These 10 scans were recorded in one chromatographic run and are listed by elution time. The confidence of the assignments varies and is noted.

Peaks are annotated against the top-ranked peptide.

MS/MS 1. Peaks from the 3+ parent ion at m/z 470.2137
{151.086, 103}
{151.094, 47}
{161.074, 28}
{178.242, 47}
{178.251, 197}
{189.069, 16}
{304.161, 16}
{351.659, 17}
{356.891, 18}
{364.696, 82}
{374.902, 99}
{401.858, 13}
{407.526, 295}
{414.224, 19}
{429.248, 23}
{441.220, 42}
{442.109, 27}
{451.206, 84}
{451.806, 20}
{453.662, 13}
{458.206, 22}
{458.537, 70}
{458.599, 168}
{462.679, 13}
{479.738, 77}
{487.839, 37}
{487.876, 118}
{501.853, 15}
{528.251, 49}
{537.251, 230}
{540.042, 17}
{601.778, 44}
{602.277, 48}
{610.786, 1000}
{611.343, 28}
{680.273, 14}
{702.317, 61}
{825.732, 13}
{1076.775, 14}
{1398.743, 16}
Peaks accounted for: 610.786: y10²⁺; 407.526: y10³⁺; 537.251: y9²⁺; 451.206: y11³⁺; 479.738: y8²⁺; 702.317: y6; 528.251: y4; 602.277: y10-NH3²⁺; 601.778: y10-H2O²⁺; 441.220: y3; 161.074: a2; 351.659: y6²⁺; 304.161: y2; 189.069: b2
Top candidate: GMFDQKSSSHER
How sure: 0.99

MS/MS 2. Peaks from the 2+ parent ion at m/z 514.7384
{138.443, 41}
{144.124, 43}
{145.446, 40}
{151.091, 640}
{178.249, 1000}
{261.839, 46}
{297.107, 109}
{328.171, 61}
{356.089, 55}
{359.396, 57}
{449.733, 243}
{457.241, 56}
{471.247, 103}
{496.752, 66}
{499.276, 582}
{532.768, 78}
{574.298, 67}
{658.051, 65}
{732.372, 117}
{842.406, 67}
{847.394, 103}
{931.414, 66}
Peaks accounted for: 732.372: b7; 297.107: y2; 847.394: b8; 842.406: y7; 457.241: b5
Top candidate: GEAKAFQDY
How sure: 0.90

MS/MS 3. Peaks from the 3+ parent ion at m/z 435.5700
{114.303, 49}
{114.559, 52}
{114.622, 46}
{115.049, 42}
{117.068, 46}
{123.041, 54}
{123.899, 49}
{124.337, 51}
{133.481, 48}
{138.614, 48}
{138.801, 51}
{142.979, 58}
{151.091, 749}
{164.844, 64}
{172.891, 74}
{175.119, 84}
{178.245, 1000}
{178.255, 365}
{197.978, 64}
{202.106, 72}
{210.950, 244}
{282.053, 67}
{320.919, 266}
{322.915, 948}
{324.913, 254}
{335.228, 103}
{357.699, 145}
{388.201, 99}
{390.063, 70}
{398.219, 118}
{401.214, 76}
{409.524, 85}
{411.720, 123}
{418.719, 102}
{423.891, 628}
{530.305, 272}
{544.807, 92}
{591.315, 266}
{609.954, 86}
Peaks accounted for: 530.305: y4; 591.315: b5; 357.699: y6²⁺; 388.201: b7²⁺; 175.119: y1
Top candidate: KVFTDPSNLQR
How sure: 0.90

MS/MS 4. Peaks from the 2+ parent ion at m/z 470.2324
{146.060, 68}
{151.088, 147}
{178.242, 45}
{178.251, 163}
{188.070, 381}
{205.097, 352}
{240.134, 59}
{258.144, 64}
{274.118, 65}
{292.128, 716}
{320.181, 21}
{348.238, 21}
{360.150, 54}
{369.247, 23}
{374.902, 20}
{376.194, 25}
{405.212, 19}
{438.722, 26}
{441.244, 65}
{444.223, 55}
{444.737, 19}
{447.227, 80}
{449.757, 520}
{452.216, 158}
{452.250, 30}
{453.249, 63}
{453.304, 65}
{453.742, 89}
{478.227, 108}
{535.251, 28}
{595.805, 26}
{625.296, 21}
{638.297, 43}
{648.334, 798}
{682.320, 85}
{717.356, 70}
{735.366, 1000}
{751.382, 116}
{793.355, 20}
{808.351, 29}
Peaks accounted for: 735.366: b7; 648.334: b6; 292.128: y2; 205.097: y1; 478.227: b4; 682.320: y6; 717.356: b7-H2O; 274.118: y2-H2O; 258.144: b2; 240.134: b2-H2O; 444.223: y4-H2O; 535.251: b5; 625.296: y5; 793.355: y7-H2O; 405.212: y3
Top candidate: KEGYGLSW
How sure: 0.99

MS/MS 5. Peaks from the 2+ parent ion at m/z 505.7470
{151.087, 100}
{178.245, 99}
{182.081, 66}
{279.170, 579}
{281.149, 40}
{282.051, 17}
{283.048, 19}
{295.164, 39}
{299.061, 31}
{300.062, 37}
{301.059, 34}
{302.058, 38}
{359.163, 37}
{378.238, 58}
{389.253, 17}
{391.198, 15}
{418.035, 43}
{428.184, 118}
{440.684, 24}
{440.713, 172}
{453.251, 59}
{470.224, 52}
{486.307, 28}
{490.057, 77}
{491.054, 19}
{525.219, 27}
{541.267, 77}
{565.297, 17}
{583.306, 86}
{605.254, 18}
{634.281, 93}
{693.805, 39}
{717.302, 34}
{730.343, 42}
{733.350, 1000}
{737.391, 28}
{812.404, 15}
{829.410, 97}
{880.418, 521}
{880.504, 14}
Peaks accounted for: 428.184: y3; 829.410: b8; 583.306: b6; 541.267: y4; 182.081: y1; 470.224: b5; 730.343: b7; 281.149: y2; 737.391: y6; 565.297: b6-H2O
Top candidate: ADSPVLM(+15.99)VY
How sure: 0.99
Probably mixed in: KFDDGAVFL, charge 2, m/z 506.26; its peaks: 279.170: y2; 378.238: y3; 391.198: b3; 634.281: b6; 733.350: b7; 880.418: b8

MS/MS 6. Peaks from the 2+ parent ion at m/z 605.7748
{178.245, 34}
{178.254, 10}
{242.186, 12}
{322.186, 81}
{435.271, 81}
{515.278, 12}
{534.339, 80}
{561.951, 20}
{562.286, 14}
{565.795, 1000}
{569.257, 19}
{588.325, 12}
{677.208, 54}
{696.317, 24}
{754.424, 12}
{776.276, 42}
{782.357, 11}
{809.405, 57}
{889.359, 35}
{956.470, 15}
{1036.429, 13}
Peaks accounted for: 322.186: y2; 534.339: y4; 677.208: b6; 889.359: b8
Top candidate: GECEEEIVRF
How sure: 0.60

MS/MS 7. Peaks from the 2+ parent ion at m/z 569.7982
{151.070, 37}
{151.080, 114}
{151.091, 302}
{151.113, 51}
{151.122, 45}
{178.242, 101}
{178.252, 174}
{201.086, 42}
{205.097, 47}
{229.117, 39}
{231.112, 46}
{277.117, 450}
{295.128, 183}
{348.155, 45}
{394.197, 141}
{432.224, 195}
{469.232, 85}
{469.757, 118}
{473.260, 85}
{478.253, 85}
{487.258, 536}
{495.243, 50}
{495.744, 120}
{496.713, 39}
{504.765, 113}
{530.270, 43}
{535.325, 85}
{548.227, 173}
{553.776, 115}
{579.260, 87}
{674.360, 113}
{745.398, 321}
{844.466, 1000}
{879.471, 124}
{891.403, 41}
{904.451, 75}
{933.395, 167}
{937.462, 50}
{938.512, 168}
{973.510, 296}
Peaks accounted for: 844.466: b8; 487.258: b9²⁺; 277.117: y2-H2O; 745.398: b7; 973.510: b9; 295.128: y2; 938.512: y8; 394.197: y3; 469.757: y8²⁺; 674.360: b6; 478.253: b9-H2O²⁺; 205.097: int FG; 348.155: b3; 201.086: b2; 229.117: int VE
Top candidate: AEFGRIAVEF
How sure: 0.99

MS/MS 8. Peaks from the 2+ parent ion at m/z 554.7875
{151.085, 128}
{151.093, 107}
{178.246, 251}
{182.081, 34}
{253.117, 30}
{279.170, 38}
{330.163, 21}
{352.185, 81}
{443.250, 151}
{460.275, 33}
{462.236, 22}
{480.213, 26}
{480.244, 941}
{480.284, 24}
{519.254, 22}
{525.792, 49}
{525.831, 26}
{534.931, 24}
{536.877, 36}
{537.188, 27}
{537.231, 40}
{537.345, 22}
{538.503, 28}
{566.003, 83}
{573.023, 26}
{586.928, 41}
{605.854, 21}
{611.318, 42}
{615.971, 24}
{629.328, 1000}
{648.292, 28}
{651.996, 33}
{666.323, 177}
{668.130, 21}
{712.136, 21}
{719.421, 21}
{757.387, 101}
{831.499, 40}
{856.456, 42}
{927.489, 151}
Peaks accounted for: 629.328: b5; 480.244: y4; 666.323: y5; 927.489: b8; 443.250: b4; 757.387: b6; 352.185: y3; 611.318: b5-H2O; 856.456: b7; 182.081: y1; 253.117: y2; 462.236: y4-H2O; 330.163: b3
Top candidate: SELLWQVAY
How sure: 0.99

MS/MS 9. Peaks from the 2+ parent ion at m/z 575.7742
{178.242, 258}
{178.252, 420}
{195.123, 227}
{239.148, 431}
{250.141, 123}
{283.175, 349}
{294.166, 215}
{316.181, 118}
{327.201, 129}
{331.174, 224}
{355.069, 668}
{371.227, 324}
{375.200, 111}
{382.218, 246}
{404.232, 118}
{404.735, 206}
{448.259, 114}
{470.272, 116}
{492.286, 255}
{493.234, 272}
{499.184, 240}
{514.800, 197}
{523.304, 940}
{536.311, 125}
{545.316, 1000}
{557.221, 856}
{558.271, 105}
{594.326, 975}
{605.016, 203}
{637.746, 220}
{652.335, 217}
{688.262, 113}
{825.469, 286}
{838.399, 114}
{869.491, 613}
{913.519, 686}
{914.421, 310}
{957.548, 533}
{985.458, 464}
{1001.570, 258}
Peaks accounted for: 594.326: y5; 557.221: b5; 985.458: b9; 914.421: b8
Top candidate: EEPSNPFLAF
How sure: 0.90

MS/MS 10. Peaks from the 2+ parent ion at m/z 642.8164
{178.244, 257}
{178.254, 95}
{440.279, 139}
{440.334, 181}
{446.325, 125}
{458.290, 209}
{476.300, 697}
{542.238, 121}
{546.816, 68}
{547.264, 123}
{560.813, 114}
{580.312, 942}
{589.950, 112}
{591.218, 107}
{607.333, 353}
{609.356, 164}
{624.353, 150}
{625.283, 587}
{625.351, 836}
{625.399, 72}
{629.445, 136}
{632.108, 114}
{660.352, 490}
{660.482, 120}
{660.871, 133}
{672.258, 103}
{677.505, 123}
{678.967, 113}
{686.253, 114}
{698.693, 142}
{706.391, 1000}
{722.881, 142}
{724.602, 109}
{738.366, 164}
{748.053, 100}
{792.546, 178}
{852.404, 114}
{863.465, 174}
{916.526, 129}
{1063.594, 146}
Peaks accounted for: 625.283: y6; 660.352: b5; 738.366: y7; 547.264: b4; 852.404: y8
Top candidate: VWFNIGSVDTF
How sure: 0.90

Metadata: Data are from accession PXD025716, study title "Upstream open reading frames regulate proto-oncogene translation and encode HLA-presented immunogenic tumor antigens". The sample was prepared from Homo sapiens. HLA class I immunoaffinity purification with pan-HLA antibody W6/32 from CD34-enriched progenitor cells; peptides separated on 25 cm PepMap nano-LC column, 90 min gradient, Orbitrap Fusion Lumos, data-dependent top-speed CID, m/z 400–650. Sample conditions: material: CD34-enriched hematopoietic progenitor cells from mobilized blood; clinical group: benign (no hematological malignancy); extract: HLA class I peptides (W6/32 immunoaffinity); method: nano-LC-MS/MS, Orbitrap Fusion Lumos, CID, positive. The samples were not digested with a protease. Fragmented using CID.